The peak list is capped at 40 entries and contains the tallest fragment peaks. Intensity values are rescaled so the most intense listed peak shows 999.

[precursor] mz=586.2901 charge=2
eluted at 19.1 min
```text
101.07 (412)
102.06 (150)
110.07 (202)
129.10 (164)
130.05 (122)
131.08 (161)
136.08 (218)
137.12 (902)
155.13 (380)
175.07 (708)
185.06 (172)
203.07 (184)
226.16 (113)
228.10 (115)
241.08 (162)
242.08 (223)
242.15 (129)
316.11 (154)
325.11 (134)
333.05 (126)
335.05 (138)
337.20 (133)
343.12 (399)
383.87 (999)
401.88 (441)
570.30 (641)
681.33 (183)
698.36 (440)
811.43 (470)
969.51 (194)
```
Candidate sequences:
  DSGTLQSQEAK(+8.01), 99%
Modifications: a heavy SILAC label on K11
Molecular formula: C40[13C]6H78N12[15N]2O21
Monoisotopic mass: 1170.5608 Da
Precursor error: +4.1 ppm
Intensity explained: 65%
Precursor neutral mass: 1170.566 Da
Residues whose order the peaks leave open: D1-S2, G3-T4, S7-E9
Fragment annotation:
```text
101.07 (412) <imm Q>
102.06 (150) <imm E>
110.07 (202) <none>
129.10 (164) <none>
130.05 (122) <none>
131.08 (161) <none>
136.08 (218) <none>
137.12 (902) <y1-H2O>
155.13 (380) <y1>
175.07 (708) <a2>
185.06 (172) <b2-H2O>
203.07 (184) <b2>
226.16 (113) <y2>
228.10 (115) <none>
241.08 (162) <none>
242.08 (223) <b3-H2O>
242.15 (129) <int(LQ)>
316.11 (154) <none>
325.11 (134) <none>
333.05 (126) <none>
335.05 (138) <none>
337.20 (133) <y3-H2O>
343.12 (399) <b4-H2O>
383.87 (999) <none>
401.88 (441) <none>
570.30 (641) <y5>
681.33 (183) <y6-NH3>
698.36 (440) <y6>
811.43 (470) <y7>
969.51 (194) <y9>
```

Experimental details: Sample details: organism: Homo sapiens; hepatitis C virus; strain: Huh7.5; material: cell lysate streptavidin pull-down; extract: biotinylated proteins, streptavidin enrichment, in-gel trypsin digest. Digestion protease: trypsin. Run on Q Exactive, fragmented with HCD.